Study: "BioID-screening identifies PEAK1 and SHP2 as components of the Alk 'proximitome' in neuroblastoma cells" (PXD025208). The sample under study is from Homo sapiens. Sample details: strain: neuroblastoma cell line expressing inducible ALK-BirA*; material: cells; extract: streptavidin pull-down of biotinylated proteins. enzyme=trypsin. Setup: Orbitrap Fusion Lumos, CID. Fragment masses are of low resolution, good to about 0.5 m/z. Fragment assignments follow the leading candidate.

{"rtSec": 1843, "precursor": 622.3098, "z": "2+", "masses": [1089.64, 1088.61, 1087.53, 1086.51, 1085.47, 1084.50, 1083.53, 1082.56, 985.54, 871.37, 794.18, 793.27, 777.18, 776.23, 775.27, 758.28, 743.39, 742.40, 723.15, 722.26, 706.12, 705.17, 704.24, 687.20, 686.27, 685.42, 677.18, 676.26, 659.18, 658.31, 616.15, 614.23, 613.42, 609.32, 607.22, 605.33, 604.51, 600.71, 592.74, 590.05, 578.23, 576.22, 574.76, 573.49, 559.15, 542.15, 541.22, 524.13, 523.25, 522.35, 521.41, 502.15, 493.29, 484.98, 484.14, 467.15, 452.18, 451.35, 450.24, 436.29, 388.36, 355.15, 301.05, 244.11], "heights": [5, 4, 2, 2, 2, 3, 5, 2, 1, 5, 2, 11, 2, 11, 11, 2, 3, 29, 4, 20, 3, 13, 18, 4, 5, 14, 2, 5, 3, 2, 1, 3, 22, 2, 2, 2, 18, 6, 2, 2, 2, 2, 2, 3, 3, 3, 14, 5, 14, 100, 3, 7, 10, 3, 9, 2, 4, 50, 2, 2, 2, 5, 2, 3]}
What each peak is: 451.35 = y1, 522.35 = y2, 685.42 = y3, 742.40 = y4, 493.29 = y6^2+, 502.15 = b4, 559.15 = b5, 722.26 = b6, 793.27 = b7, 355.15 = b3-H2O, 484.14 = b4-H2O, 541.22 = b5-H2O, 704.24 = b6-H2O, 775.27 = b7-H2O, 776.23 = b7-NH3, 613.42 = p-H2O^2+, 452.18 = y1 M+1, 484.98 = b4-H2O M+1, 523.25 = y2 M+1, 686.27 = y3 M+1, 723.15 = b6 M+1, 743.39 = y4 M+1, 777.18 = b7-NH3 M+1, 794.18 = b7 M+1
Possible sequences:
* EENEGYAK(tmtpro) (99%)
PTMs: a TMTpro tag on K8
Molecular formula: C47[13C]7H83N11[15N]2O20
Precursor mass error: -0.2 ppm
Matched intensity: 74%
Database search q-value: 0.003
Protein match: THO complex subunit 2 (THOC2, Q8NI27)
Position in protein: 167-174
Organism: Homo sapiens